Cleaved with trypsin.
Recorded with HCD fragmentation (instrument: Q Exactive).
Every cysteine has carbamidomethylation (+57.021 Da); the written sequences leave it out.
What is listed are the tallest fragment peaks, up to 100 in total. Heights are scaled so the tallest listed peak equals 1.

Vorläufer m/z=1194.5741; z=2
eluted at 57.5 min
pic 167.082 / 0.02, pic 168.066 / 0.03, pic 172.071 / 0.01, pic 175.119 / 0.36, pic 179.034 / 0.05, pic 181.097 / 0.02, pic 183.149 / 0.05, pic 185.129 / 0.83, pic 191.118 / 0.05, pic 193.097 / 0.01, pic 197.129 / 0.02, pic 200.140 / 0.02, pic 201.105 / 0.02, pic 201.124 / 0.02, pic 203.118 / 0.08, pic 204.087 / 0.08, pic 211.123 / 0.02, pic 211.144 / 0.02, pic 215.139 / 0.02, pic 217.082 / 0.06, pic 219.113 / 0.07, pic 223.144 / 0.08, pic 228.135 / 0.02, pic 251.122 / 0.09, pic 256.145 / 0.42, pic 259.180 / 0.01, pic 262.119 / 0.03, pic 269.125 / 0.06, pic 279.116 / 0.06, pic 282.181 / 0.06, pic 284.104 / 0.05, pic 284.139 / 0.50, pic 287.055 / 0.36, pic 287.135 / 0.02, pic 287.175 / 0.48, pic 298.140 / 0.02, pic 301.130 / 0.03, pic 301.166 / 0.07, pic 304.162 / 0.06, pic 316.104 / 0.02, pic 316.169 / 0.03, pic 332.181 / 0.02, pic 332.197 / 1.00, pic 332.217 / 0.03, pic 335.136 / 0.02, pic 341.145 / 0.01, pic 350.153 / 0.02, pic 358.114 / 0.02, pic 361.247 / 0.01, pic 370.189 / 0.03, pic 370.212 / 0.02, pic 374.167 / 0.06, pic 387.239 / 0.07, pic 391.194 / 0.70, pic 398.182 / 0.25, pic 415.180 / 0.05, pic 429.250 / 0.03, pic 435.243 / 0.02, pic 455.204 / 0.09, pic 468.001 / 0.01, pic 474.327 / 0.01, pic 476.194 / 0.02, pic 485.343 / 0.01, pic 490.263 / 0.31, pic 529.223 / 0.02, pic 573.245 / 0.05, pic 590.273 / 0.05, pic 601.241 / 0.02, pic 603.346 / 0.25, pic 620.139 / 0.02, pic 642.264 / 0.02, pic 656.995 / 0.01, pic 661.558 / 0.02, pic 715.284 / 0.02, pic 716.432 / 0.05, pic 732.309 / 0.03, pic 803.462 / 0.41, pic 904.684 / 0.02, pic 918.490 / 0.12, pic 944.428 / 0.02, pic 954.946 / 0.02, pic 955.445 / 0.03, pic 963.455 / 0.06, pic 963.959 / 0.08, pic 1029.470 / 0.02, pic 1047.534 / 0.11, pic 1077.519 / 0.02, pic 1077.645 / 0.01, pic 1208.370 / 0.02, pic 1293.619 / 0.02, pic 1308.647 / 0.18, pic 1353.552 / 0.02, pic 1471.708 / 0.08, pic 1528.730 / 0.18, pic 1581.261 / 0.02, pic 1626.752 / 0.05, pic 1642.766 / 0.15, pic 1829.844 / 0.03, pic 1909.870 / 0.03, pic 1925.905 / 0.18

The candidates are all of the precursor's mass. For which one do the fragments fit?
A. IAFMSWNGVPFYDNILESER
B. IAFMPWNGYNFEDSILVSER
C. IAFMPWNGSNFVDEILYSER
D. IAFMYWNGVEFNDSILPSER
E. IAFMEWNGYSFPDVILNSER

Answer: B (IAFMPWNGYNFEDSILVSER). b and y ions that find a matching peak: 8 for A, 17 for B, 10 for C, 7 for D and 7 for E.

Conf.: 99%
Fragment matches:
int(NG) 172.071
y1 175.119
b2 185.129
int(AF-CO) 191.118
int(SI) 201.124
int(SE) 217.082
int(AF) 219.113
int(FM-CO) 251.122
int(PW-CO) 256.145
int(NF) 262.119
int(FM) 279.116
int(PW) 284.139
y2-NH3 287.135
int(WN) 301.130
y2 304.162
b3 332.197
int(NGY) 335.136
int(AFM) 350.153
y3-NH3 374.167
y3 391.194
int(PWN) 398.182
int(MPW) 415.180
int(PWNG) 455.204
y4 490.263
int(MPWN) 529.223
y5 603.346
y6 716.432
int(PWNGYN) 732.309
y7 803.462
y8 918.490
y16-NH3++ 954.946
y16-NH3++ iso1 955.445
y16++ 963.455
y16++ iso1 963.959
y9 1047.534
y11 1308.647
y12 1471.708
y13 1528.730
y14 1642.766
y16 1925.905